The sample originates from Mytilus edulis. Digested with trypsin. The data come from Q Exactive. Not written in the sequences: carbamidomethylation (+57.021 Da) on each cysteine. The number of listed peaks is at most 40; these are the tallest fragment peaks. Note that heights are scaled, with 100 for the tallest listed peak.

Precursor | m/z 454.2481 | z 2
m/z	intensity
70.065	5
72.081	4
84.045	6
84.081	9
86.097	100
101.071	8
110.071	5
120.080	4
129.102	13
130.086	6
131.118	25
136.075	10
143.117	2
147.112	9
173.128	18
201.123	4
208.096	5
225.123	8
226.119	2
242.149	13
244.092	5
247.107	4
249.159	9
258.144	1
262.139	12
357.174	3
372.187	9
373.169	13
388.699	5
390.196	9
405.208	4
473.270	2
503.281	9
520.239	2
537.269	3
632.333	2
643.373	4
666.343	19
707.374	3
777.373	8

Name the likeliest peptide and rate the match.
LQYLQDK 0.99

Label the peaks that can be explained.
[(86.097, "imm(L/I)"), (666.343, "y5"), (373.169, "y3-NH3"), (242.149, "b2"), (129.102, "y1-H2O"), (262.139, "y2"), (136.075, "imm(Y)"), (147.112, "y1"), (503.281, "y4"), (390.196, "y3"), (84.081, "imm(K-NH3)"), (372.187, "y3-H2O"), (101.071, "imm(Q)"), (225.123, "b2-NH3"), (777.373, "y6-NH3"), (84.045, "imm(Q-NH3)"), (130.086, "y1-NH3"), (388.699, "y6-H2O(2+)"), (244.092, "internal-QD"), (405.208, "b3"), (357.174, "internal-LQD"), (520.239, "internal-YLQD")]

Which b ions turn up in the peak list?
b2 and b3.

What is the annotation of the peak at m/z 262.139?
You are looking at y2 at m/z 262.139, which corresponds to the last 2 residues (DK), charge 1+.

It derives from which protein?
Ras GTPase-activating-like protein IQGAP1,Ras GTPase-activating-like protein IQGAP3,Ras GTPase-activating-like protein IQGAP2 (MEDL_30399, A0A8S3S8P5), residues 590 to 596.